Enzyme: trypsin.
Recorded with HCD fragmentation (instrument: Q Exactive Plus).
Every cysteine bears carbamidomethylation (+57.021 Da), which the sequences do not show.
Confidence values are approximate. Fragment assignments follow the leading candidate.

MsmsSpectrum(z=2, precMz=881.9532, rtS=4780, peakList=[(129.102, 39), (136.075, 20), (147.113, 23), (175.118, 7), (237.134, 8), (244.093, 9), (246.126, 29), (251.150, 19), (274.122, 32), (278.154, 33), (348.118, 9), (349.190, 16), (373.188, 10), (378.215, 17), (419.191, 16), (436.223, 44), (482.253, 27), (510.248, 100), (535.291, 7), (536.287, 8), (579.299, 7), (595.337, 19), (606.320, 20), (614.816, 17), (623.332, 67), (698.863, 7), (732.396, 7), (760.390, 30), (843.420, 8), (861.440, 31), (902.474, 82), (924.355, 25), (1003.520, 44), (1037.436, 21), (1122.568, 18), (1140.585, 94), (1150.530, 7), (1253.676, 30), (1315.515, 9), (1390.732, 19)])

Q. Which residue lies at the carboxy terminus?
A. That is lysine (K).

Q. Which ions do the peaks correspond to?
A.
m/z 147.113: y_1 +K
m/z 278.154: y_2 +M
m/z 349.190: y_3 +A
m/z 436.223: y_4 +S
m/z 535.291: y_5 +V
m/z 606.320: y_6 +A
m/z 902.474: y_10
m/z 1003.520: y_11 +T
m/z 1140.585: y_12 +H
m/z 1253.676: y_13 +I
m/z 1390.732: y_14 +H
m/z 274.122: b_2 +CI
m/z 373.188: b_3 +V
m/z 510.248: b_4 +H
m/z 623.332: b_5 +I
m/z 760.390: b_6 +H
m/z 861.440: b_7 +T
m/z 579.299: b_11^2
m/z 614.816: b_12^2 +A
m/z 129.102: y_1-H2O
m/z 419.191: y_4-NH3
m/z 1122.568: y_12-H2O
m/z 843.420: b_7-H2O
m/z 698.863: b_14-H2O^2
m/z 246.126: a_2
m/z 482.253: a_4
m/z 595.337: a_5
m/z 732.396: a_6
m/z 237.134: int(VH)
m/z 251.150: int(HI)

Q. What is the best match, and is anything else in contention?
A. CIVHIHTPAGAAVSAMK - strong

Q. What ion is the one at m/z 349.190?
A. m/z 349.190: y_3, the last 3 residues (AMK), charge 1+.

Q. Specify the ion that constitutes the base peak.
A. The ion b_4 accounts for m/z 510.248: the first 4 residues (CIVH), charge 1+.

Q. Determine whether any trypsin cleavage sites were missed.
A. No missed sites.